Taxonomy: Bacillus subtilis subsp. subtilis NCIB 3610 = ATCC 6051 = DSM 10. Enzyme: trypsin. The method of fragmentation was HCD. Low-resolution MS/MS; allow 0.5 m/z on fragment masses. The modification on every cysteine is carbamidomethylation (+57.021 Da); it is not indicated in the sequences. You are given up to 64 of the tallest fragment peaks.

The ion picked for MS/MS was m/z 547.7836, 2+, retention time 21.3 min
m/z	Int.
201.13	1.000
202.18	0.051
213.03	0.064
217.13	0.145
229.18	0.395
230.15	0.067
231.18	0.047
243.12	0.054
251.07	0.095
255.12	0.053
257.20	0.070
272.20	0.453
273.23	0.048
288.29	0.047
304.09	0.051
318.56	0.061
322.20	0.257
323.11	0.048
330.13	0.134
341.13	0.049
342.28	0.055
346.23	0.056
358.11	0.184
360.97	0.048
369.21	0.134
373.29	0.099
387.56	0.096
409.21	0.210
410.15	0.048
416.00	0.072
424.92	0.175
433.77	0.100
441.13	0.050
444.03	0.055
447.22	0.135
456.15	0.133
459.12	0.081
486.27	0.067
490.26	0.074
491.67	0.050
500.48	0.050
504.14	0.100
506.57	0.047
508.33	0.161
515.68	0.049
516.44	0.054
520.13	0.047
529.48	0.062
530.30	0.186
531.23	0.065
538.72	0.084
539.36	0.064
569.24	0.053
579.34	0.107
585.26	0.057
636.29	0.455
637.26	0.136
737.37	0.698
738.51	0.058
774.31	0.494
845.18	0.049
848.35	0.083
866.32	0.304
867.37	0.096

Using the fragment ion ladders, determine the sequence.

The neutral mass of the precursor (m/z 547.7836, 2+) is 1093.553 Da.

Start at 19.018 (water plus a proton) and follow the y series from the C-terminus:
y2 272.20: +253.18 = perhaps P + R (order unknown)
y3 409.21: +137.01 = H
y4 508.33: +99.12 = V
y5 579.34: +71.01 = A
y6 636.29: +56.95 = G
y7 737.37: +101.08 = T
y8 866.32: +128.95 = E
From the last y ion up to MH+: 228.24 = perhaps D + L/I, or E + V, or M + P, or N + N (order unknown)

b series, read from the N-terminus, starting from a proton (1.007):
b2 229.18: +228.17 = perhaps D + L/I, or E + V, or M + P, or N + N (order unknown)
b3 358.11: +128.93 = E
b4 459.12: +101.01 = T

Putting the steps together: [228.17 Da]ETGAVH[253.18 Da]. This is not a full sequence.

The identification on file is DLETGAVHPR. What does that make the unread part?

DL weighs 228.111, for the gap of 228.17.
PR weighs 253.154, for the gap of 253.18.
The peptide's calculated mass is 1093.552 Da.

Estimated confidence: 0.99
Peak assignments: y2 +PR (272.20), y3 +H (409.21), y4 +V (508.33), y5 +A (579.34), y6 +G (636.29), y7 +T (737.37), y7^2+ (369.21), y8 +E (866.32), y8^2+ (433.77), b2 +DL (229.18), b3 +E (358.11), b4 +T (459.12), y2-NH3 (255.12), b4-H2O (441.13), b6-H2O (569.24), a2 (201.13), a3 (330.13), parent-H2O^2+ (538.72), y3 isotope (410.15), y6 isotope (637.26), y7 isotope (738.51), y8 isotope (867.37)